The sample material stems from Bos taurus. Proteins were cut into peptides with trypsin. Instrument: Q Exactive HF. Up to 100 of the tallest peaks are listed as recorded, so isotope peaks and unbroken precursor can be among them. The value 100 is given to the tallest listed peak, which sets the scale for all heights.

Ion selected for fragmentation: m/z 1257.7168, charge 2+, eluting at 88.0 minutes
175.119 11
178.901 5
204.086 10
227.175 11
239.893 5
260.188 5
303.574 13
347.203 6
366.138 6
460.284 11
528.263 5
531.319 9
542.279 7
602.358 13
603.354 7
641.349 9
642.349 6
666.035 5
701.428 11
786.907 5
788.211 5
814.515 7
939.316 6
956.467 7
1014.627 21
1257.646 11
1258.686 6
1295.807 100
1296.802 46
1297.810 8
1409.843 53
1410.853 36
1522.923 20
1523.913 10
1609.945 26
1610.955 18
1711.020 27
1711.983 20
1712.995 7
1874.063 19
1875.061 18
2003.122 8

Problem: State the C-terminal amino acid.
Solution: It is arginine (R).

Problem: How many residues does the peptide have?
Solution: 24 residues in total.

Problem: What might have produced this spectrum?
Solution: LLVDAEYTSLNPALSLLVAALATR (99%)

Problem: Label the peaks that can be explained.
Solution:
mz,ion
175.119,y1
227.175,b2
347.203,y3
460.284,y4
531.319,y5
602.358,y6
641.349,b6
642.349,b6+i
701.428,y7
814.515,y8
1014.627,y10
1295.807,y13
1296.802,y13+i
1297.810,y13+2i
1409.843,y14
1410.853,y14+i
1522.923,y15
1609.945,y16
1610.955,y16+i
1711.020,y17
1874.063,y18
1875.061,y18+i
2003.122,y19

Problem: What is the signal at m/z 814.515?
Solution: At m/z 814.515 the ion is y8, which denotes the last 8 residues (LVAALATR), charge 1+.

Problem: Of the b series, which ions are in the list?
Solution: b2 and b6.

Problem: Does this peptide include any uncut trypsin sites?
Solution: Zero missed sites.